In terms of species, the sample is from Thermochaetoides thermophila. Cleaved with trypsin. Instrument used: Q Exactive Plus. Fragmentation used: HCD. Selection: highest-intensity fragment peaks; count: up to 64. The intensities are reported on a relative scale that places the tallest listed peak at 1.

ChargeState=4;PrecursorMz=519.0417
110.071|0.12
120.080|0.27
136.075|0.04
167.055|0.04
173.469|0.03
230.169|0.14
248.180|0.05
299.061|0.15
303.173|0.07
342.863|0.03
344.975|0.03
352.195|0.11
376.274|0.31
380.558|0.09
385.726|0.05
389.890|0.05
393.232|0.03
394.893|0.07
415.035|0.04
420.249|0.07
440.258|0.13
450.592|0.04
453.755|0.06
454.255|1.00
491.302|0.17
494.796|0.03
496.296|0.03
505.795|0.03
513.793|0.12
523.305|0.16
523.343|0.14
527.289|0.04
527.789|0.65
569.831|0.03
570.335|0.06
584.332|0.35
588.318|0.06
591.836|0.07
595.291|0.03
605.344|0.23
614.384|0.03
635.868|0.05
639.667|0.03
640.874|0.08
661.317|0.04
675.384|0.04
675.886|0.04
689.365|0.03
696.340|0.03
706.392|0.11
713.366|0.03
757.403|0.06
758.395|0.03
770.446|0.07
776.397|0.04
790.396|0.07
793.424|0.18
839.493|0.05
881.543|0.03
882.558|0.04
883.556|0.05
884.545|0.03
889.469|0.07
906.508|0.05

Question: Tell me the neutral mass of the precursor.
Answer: It is 2072.138 Da, since (m/z − 1.00728) × 4 gives that value.

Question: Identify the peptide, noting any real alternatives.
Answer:
- (tmt)-RQNAAHFLLSTNDK(tmt), 0.90

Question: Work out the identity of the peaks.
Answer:
| m/z | ion |
|---|---|
| 110.07 | imm. H |
| 120.08 | imm. F |
| 230.17 | whole tag |
| 303.17 | y3++ |
| 352.20 | b7+++ |
| 376.27 | y1 |
| 385.73 | b5++ |
| 389.89 | b8+++ |
| 453.76 | y6++ |
| 454.26 | b6++ |
| 491.30 | y2 |
| 527.79 | b7++ |
| 584.33 | b8++ |
| 588.32 | y3-NH3 |
| 605.34 | y3 |
| 640.87 | b9++ |
| 675.38 | b10-H2O++ |
| 675.89 | b10-H2O++ isotope |
| 689.37 | y4-NH3 |
| 706.39 | y4 |
| 770.45 | b5 |
| 776.40 | y5-NH3 |
| 793.42 | y5 |
| 906.51 | y6 |

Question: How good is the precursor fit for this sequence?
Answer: Since the calculated m/z is 519.0456, the error works out to -7.5 ppm.

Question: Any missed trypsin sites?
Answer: Missed sites: 1, after R1.

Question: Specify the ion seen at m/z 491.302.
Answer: The peak at m/z 491.302 comes from y2, that is, the last 2 residues (DK), charge 1+.